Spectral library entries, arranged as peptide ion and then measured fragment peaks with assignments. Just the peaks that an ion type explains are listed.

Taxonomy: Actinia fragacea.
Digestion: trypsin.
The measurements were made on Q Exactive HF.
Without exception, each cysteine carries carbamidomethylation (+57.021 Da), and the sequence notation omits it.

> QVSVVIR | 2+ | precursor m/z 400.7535
101.071/0.066 = a1,112.087/0.033 = imm. R-NH3,158.092/0.056 = y1-NH3
175.118/0.479 = y1,200.139/0.311 = a2,210.123/0.132 = b2-H2O
211.107/0.064 = b2-NH3,228.134/0.057 = b2,271.176/0.101 = y2-NH3
286.176/0.042 = internal VSV,288.202/0.178 = y2,297.155/0.049 = b3-H2O
298.139/0.048 = b3-NH3,370.244/0.046 = y3-NH3,387.270/0.476 = y3
391.746/0.347 = p-H2O(2+),486.338/0.140 = y4,573.370/1.000 = y5
654.428/0.087 = y6-H2O,672.437/0.084 = y6
Reliability: confident, 99%

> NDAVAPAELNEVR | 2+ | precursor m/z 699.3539
102.055/0.211 = imm. E,158.092/0.079 = y1-NH3,175.119/0.477 = y1
230.077/0.398 = b2,273.118/0.084 = a3,301.113/0.638 = b3
400.183/0.181 = b4,464.246/0.103 = y8(2+),759.390/0.114 = y6
927.487/1.000 = y8,998.527/0.649 = y9,1097.587/0.174 = y10
Reliability: confident, 99%

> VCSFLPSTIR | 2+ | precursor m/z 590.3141
120.081/0.138 = imm. F,133.043/0.081 = imm. C(cam),175.119/0.118 = y1
197.128/0.016 = internal TI-H2O,207.112/0.031 = internal SF-CO,215.138/0.027 = internal TI
220.075/0.039 = internal CS-CO,230.059/0.017 = internal CS-H2O,232.111/0.115 = a2
233.164/0.019 = internal FL-CO,235.107/0.042 = internal SF,248.070/0.067 = internal CS
260.106/0.237 = b2,261.159/0.021 = internal FL,287.171/0.025 = y5(2+)
329.127/0.069 = b3-H2O,330.179/0.037 = internal SFL-H2O,347.137/0.088 = b3
348.191/0.019 = internal SFL,377.127/0.102 = internal CSF-H2O,389.247/0.016 = y3
395.137/0.164 = internal CSF,476.194/0.030 = b4-H2O,476.281/0.031 = y4
508.219/0.019 = internal CSFL,555.322/0.021 = y5-H2O,556.307/0.083 = y5-NH3
573.334/1.000 = y5,579.293/0.037 = a5,607.284/0.023 = b5
669.392/0.017 = y6-NH3,686.417/0.237 = y6,833.486/0.277 = y7
902.509/0.043 = y8-H2O,903.494/0.022 = y8-NH3,920.517/0.968 = y8
1080.547/0.091 = y9
Reliability: confident, 99%

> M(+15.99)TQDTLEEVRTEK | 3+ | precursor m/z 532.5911
101.071/0.393 = imm. Q,102.055/0.382 = imm. E,104.053/0.161 = imm. M
129.102/1.000 = y1-H2O,130.086/0.467 = y1-NH3,147.112/0.691 = y1
221.095/0.214 = a2,249.090/0.165 = b2,316.689/0.165 = y5(2+)
381.210/0.103 = y6(2+),436.726/0.144 = y7-H2O(2+),445.730/0.287 = y7(2+)
502.272/0.226 = y8(2+),552.796/0.268 = y9(2+),610.310/0.463 = y10(2+)
632.372/0.267 = y5,665.332/0.182 = y11-H2O(2+),665.828/0.525 = y11-NH3(2+)
674.341/0.101 = y11(2+),716.353/0.098 = y12-NH3(2+),743.399/0.103 = y6-H2O
761.413/0.467 = y6,872.443/0.122 = y7-H2O,890.453/0.755 = y7
1003.541/0.220 = y8,1104.578/0.097 = y9,1219.607/0.198 = y10
Reliability: confident, 99%